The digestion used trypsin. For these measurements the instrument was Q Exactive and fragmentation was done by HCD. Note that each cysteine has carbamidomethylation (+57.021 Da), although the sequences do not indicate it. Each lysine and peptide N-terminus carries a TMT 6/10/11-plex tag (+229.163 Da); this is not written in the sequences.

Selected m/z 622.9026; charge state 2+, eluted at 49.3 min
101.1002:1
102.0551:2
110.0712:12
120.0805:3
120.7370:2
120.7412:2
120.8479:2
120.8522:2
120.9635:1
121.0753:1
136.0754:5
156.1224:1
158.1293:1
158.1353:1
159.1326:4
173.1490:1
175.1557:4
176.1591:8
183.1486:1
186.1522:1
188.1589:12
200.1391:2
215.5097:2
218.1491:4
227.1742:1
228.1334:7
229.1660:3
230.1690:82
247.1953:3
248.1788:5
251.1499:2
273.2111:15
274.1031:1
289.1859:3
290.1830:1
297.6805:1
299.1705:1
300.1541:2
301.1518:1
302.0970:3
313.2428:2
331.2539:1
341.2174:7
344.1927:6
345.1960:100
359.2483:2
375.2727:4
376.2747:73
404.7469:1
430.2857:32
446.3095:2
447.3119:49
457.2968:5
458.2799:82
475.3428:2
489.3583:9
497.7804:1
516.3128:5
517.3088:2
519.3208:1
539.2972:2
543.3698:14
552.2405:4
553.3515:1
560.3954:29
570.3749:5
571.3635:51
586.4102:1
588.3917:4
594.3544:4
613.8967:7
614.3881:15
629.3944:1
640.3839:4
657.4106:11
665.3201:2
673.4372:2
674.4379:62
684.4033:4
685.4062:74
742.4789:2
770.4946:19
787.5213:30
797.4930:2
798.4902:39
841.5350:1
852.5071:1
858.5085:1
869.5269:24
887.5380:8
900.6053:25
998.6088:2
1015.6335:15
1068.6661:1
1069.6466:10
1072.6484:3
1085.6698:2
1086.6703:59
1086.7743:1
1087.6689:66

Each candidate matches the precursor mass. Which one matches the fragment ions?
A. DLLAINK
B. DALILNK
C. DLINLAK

Pick C, DLINLAK. Number of matched b and y ions: 8 for A, 4 for B and 12 for C.

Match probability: 0.99
Peaks accounted for: 200.1391 = int IN-CO | 227.1742 = int LI | 228.1334 = int IN | 230.1690 = intact tag | 299.1705 = int NLA | 341.2174 = int LIN | 345.1960 = b1 | 359.2483 = y1-NH3 | 376.2747 = y1 | 430.2857 = a2 | 447.3119 = y2 | 458.2799 = b2 | 543.3698 = a3 | 553.3515 = b3-H2O | 560.3954 = y3 | 571.3635 = b3 | 613.8967 = prec-H2O^2+ | 614.3881 = prec-NH3^2+ | 657.4106 = y4-NH3 | 674.4379 = y4 | 685.4062 = b4 | 770.4946 = y5-NH3 | 787.5213 = y5 | 798.4902 = b5 | 841.5350 = a6 | 852.5071 = b6-NH3 | 869.5269 = b6 | 900.6053 = y6